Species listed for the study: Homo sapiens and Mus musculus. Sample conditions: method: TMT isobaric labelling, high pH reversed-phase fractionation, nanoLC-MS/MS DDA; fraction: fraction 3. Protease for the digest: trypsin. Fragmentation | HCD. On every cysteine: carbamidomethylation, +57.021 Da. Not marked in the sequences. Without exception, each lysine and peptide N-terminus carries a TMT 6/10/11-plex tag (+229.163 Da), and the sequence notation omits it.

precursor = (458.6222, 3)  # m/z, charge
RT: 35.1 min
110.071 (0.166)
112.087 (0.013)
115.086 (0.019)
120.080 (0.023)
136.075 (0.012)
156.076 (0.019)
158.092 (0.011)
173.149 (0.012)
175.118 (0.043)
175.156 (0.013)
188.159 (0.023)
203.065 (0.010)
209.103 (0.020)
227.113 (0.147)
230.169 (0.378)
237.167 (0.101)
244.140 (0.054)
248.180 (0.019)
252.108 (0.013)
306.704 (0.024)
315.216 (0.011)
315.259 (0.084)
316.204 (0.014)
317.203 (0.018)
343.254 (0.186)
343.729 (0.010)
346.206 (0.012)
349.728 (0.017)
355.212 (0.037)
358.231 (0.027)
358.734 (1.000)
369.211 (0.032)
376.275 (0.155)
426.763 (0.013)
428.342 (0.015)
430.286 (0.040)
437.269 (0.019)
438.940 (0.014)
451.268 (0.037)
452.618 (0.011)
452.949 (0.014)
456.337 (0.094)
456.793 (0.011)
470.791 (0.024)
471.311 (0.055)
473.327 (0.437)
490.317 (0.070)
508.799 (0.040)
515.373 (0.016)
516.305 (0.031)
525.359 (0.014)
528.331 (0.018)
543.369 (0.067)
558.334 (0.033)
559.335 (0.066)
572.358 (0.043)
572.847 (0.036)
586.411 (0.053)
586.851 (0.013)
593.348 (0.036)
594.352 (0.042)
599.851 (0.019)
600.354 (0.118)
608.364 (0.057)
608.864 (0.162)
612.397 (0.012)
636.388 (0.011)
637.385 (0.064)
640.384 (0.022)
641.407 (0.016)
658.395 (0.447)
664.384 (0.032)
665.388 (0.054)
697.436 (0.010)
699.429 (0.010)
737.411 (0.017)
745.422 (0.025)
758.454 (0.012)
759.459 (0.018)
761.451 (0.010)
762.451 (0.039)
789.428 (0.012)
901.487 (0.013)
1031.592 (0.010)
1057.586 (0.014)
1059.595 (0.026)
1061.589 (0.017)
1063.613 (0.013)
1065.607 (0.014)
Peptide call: LLSDSRPK
Reliability: almost certain, 99%
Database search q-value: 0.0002
Protein: Protein RRP5 homolog (Pdcd11, Q6NS46)
Species: Mus musculus
Neutral mass: 1372.845 Da
Peak annotations: 358.734 is y4++, 658.395 is b4, 473.327 is y2, 230.169 is cleaved tag, 343.254 is b1, 376.275 is y1, 237.167 is y2++, 456.337 is b2, 315.259 is a1, 543.369 is b3, 244.140 is int. SR, 451.268 is b6++, 516.305 is y7++, 745.422 is b5, 306.704 is y3-NH3++, 640.384 is b4-H2O, 349.728 is y4-H2O++, 515.373 is a3, 428.342 is a2, 452.949 is precursor-NH3+++, 525.359 is b3-H2O, 112.087 is imm. R-NH3, 901.487 is y6-NH3, 612.397 is y3-NH3, 452.618 is precursor-H2O+++, 315.216 is y3++, 699.429 is y4-NH3, 203.065 is int. SD